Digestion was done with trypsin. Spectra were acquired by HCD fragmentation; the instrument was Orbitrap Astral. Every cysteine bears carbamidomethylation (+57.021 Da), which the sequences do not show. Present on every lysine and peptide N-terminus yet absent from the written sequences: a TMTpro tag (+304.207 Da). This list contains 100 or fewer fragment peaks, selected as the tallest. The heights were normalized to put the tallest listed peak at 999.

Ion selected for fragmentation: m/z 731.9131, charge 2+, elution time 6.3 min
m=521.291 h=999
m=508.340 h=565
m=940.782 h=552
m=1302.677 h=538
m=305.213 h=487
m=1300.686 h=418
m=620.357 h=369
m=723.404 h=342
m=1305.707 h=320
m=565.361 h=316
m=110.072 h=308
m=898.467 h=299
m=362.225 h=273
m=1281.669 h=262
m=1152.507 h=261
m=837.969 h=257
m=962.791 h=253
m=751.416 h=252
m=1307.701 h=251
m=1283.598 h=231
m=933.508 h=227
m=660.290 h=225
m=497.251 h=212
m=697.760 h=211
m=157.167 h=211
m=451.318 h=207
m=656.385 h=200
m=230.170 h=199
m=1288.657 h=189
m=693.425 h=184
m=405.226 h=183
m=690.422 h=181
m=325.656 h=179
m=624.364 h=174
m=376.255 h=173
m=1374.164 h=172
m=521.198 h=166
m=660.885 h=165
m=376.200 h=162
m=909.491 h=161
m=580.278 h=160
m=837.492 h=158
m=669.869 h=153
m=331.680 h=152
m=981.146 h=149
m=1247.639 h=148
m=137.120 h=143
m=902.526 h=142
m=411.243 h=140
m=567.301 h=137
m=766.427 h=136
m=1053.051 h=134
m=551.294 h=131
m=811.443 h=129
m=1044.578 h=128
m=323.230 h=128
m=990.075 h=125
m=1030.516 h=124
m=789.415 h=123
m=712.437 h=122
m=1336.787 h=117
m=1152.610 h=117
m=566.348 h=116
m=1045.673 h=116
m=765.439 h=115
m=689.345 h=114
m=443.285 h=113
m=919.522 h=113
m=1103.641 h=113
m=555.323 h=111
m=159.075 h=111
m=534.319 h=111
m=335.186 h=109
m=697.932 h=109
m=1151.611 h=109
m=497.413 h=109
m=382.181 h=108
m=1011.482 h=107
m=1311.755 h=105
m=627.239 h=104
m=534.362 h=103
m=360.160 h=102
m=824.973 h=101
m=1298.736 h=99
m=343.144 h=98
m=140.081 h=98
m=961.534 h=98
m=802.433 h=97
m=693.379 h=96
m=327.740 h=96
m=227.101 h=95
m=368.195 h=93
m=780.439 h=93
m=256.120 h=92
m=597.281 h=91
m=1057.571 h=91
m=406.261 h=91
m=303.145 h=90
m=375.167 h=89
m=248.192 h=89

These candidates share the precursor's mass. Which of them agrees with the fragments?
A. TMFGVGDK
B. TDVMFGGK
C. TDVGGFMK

Result: B, TDVMFGGK. b and y ion matches: 4 for A, 9 for B and 5 for C.

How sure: 99%
Peak identities: [(451.318, "y1 +K"), (508.340, "y2 +G"), (565.361, "y3 +G"), (712.437, "y4 +F"), (1057.571, "y7 +DVM"), (406.261, "b1 +T"), (521.291, "b2 +D"), (620.357, "b3 +V"), (898.467, "b5 +MF"), (723.404, "prec-NH3++"), (305.213, "cleaved tag")]